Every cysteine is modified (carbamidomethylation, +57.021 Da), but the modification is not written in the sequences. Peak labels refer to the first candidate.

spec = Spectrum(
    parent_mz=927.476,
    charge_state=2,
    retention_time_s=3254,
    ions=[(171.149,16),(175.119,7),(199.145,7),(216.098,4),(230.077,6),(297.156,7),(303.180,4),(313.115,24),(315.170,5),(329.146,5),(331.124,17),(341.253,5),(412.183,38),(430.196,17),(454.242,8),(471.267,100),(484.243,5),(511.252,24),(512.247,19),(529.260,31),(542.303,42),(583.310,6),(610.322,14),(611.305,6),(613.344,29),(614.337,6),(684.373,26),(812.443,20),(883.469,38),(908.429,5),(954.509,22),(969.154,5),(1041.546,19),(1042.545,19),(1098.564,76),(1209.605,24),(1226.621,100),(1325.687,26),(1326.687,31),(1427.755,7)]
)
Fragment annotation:
m/z 175.119: y1
m/z 303.180: y2
m/z 471.267: y4
m/z 542.303: y5
m/z 613.344: y6
m/z 684.373: y7
m/z 812.443: y8
m/z 883.469: y9
m/z 954.509: y10
m/z 1041.546: y11
m/z 1098.564: y12
m/z 1226.621: y13
m/z 1325.687: y14
m/z 199.145: b2
m/z 529.260: b5
m/z 454.242: y4-17
m/z 1209.605: y13-17
m/z 511.252: b5-18
m/z 610.322: b6-18
m/z 611.305: b6-17
m/z 171.149: a2
m/z 216.098: int(NT)
m/z 230.077: int(DN)
m/z 297.156: int(PAQ)
m/z 313.115: int(DNT-18)
m/z 329.146: int(VDN)
m/z 331.124: int(DNT)
m/z 430.196: int(VDNT)
m/z 1042.545: y11 isotope
m/z 1326.687: y14 isotope
Proposed sequence: VVDNTVQGSAAQAAAPAQR
ID confidence: 0.99
Molecular formula: C76H128N26O28 | Protein: Cell division protein FtsZ (ftsZ, P47204) | Species: Pseudomonas aeruginosa

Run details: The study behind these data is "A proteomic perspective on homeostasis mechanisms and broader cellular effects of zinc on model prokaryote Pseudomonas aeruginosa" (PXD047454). The sample analysed here came from Pseudomonas aeruginosa PAO1. The sample: material: cells; medium: M9 minimal medium; time: 16 h (mid-log phase). Proteolysis: trypsin. Tandem mass spectra were obtained on Q Exactive.